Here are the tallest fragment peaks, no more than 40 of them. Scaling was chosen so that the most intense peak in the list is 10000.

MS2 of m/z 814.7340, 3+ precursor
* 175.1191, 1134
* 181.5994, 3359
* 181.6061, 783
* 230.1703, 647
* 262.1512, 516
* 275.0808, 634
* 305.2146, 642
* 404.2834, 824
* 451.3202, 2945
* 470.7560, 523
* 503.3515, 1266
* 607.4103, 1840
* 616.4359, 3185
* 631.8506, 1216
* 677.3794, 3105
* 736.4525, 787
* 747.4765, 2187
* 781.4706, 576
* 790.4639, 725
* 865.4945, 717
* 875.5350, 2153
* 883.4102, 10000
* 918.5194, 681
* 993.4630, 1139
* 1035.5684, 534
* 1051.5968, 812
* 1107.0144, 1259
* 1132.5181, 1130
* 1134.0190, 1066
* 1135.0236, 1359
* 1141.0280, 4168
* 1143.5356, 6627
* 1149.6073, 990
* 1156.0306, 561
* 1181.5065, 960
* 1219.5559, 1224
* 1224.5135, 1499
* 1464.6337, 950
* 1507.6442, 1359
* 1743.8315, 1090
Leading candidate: no confident match
Observed mass: 2441.180 Da

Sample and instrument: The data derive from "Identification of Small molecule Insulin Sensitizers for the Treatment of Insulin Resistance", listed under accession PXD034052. Sample from Mus musculus. The sample: multiplex: pooled TMTpro-16plex channels of mixed experimental conditions. enzyme=trypsin. The instrument was Orbitrap Eclipse, and the fragmentation method was HCD.